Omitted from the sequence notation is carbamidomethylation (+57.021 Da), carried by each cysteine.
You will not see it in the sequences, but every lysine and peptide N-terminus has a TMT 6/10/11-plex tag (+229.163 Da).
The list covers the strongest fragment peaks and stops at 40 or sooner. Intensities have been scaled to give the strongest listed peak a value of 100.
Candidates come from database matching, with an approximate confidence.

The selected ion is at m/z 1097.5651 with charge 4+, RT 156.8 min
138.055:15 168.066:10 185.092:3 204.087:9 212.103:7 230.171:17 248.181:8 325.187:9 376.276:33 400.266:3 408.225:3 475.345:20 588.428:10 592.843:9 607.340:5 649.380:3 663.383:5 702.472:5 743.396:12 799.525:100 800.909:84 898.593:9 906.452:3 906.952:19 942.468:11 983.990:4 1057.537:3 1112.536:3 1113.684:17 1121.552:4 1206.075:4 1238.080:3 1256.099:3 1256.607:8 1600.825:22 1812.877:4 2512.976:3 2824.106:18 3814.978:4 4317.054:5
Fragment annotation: y1 +K (376.276), y2 +V (475.345), y3 +I (588.428), y4 +N (702.472), y5 +P (799.525), y5(2+) (400.266), y6 +V (898.593), y8 +SQ (1113.684), b9(2+) (663.383), b10(2+) +C (743.396), b11 +D (1600.825), b11(2+) (800.909), b13(2+) +PD (906.952), b14(2+) +A (942.468), int PN (212.103), int PVQ (325.187), intact tag (230.171)
Candidates, best first:
* QTRPVQSWLCDPDAM(ox)EQGETPLTM(ox)LQSQVPNIVK, 90%
Modifications: oxidation on M15 and oxidation on M24
Matched intensity: 74%
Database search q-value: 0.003
Protein match: Cullin-associated NEDD8-dissociated protein 1 (CAND1, Q86VP6)
Residues whose order the peaks leave open: Q1-L9, P12-D13, M15-Q26, S27-Q28

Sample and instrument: Organism of origin: Homo sapiens. Conditions of this sample: material: lung tissue; clinical group: never-smoker lung adenocarcinoma without EGFR or ALK alteration; extract: tryptic peptides, high-pH reversed-phase fraction, global proteome; fraction: 24. Digestion enzyme: trypsin. Data were collected with HCD fragmentation on Q Exactive.